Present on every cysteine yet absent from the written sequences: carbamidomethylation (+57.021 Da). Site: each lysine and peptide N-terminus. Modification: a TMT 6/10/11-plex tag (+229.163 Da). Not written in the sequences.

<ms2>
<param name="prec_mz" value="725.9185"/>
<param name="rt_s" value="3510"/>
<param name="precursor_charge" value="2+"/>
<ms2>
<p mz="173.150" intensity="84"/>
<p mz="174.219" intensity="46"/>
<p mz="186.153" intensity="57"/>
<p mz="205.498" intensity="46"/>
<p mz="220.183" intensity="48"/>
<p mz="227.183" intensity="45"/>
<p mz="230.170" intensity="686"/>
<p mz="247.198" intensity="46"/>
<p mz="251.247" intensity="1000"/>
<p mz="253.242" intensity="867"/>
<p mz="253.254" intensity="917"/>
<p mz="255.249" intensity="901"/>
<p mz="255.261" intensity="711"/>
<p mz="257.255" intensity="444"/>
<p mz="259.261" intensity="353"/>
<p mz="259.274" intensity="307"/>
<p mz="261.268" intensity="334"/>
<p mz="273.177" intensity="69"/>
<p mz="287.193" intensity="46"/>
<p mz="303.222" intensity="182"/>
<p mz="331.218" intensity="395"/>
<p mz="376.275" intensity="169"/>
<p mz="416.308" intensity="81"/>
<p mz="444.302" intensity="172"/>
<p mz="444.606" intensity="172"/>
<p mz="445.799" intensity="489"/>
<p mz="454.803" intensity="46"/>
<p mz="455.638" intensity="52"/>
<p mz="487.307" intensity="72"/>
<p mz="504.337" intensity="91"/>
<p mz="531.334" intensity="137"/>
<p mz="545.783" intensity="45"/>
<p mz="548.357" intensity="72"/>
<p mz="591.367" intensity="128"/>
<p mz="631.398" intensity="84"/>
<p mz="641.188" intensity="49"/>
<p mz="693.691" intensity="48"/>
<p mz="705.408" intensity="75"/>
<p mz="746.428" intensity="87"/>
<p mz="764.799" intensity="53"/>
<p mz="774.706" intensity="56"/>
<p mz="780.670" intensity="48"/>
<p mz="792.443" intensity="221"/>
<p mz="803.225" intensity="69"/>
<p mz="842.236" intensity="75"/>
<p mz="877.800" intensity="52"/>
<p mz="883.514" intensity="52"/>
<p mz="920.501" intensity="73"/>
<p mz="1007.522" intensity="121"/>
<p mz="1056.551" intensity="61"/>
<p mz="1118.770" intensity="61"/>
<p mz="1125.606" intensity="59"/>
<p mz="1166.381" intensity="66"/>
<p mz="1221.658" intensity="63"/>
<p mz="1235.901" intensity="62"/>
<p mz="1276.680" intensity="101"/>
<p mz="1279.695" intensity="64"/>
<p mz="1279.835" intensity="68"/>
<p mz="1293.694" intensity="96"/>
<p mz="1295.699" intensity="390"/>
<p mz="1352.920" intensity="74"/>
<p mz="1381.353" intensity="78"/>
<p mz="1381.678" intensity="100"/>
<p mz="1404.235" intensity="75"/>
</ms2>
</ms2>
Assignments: 376.275 is y1 +K; 504.337 is y2 +Q; 591.367 is y3 +S; 705.408 is y4 +N; 792.443 is y5 +S; 920.501 is y6 +Q; 1007.522 is y7 +S; 331.218 is b1 +T; 444.302 is b2 +L; 531.334 is b3 +S; 746.428 is b5 +QS; 487.307 is y2-NH3; 303.222 is a1; 416.308 is a2; 230.170 is tag ion
Peptide: TLSQSNSQK
Reliability: 99%
Mods: only the fixed ones | Share of listed intensity explained: 23% | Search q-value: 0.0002 | Protein's organism: Mytilus galloprovincialis | Neutral mass: 1449.822 Da

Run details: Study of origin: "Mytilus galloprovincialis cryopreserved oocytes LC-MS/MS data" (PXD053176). The sample derives from Mytilus galloprovincialis. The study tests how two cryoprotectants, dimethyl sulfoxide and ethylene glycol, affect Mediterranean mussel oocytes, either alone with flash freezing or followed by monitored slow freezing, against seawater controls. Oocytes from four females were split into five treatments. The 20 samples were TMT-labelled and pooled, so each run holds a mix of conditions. Sample conditions: material: oocytes; multiplexed conditions: seawater control, DMSO 1.5 M, ethylene glycol 1.5 M, each cryoprotectant with flash freezing or monitored slow freezing; fraction: 5. Protease: trypsin. Instrument of acquisition: LTQ Orbitrap Elite.